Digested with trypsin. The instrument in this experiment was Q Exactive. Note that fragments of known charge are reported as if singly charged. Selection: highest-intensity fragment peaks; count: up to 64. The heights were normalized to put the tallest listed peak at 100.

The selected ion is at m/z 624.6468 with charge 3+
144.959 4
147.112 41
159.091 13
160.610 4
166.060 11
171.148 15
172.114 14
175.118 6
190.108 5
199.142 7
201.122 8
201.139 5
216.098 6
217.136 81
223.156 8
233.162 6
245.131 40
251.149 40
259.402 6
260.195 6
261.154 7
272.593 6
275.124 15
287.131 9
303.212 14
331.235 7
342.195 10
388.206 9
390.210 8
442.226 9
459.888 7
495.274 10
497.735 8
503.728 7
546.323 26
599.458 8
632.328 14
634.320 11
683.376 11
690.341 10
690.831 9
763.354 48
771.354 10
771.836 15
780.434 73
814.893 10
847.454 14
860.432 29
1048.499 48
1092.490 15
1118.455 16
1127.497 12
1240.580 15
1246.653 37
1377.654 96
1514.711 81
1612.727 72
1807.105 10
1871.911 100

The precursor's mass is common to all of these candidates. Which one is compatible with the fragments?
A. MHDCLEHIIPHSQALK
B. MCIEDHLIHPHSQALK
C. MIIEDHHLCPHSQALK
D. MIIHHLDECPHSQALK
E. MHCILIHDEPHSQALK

D, i.e. MIIHHLDECPHSQALK. For the b and y ions, the match counts are 10 for A, 10 for B, 13 for C, 19 for D and 10 for E.

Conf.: very strong
Peak assignments:
1871.911,precursor
1377.654,y12
217.136,a2
1514.711,y13
780.434,y7
1612.727,b14
147.112,y1
245.131,b2
251.149,internal-IH
860.432,b7
546.323,y5
275.124,internal-HH
1240.580,y11
1092.490,b9
632.328,b5
1127.497,y10
683.376,y6
342.195,y6++
771.354,b13++
495.274,b4
388.206,internal-IHH
442.226,y8++
497.735,y9-H2O++
223.156,internal-IH-CO
331.235,y3
260.195,y2
216.098,internal-SQ